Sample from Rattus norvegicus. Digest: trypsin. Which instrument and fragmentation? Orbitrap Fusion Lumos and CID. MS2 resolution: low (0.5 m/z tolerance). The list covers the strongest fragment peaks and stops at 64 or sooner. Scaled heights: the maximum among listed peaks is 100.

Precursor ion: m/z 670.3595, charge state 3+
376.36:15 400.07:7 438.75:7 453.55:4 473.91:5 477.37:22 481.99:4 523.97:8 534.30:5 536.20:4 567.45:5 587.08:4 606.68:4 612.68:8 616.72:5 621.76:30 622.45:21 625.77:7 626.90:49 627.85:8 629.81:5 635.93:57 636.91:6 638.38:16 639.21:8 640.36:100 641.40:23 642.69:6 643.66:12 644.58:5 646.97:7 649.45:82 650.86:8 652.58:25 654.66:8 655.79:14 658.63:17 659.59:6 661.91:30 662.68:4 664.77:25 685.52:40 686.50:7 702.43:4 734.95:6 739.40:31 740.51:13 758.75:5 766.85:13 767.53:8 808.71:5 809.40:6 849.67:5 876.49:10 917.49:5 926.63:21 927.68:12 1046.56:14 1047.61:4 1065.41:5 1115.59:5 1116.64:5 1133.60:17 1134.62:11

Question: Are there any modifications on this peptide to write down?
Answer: Yes, the peptide has a TMT 6/10/11-plex tag on the N-terminus and a TMT 6/10/11-plex tag on K14.

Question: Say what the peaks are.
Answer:
ion	m/z
y1	376.36
y2	477.37
y3	640.36
y4	739.40
y5	876.49
y5^2	438.75
b5	702.43
b7	917.49
b8	1046.56
b8^2	523.97
b9	1133.60
b9^2	567.45
b10^2	635.93
b11^2	685.52
b12^2	766.85
y3-H2O	622.45
b9-H2O	1115.59
b10-H2O^2	626.90
precursor-H2O^3	664.77
y3 iso1	641.40
y4 iso1	740.51
b8 iso1	1047.61
b9 iso1	1134.62

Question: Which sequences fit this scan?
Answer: [TMT6plex]-ASISNSQESHVYTK[TMT6plex] - very high, 99%

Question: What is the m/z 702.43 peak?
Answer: mz=702.43; ion=b5; description=the first 5 residues (ASISN), charge 1+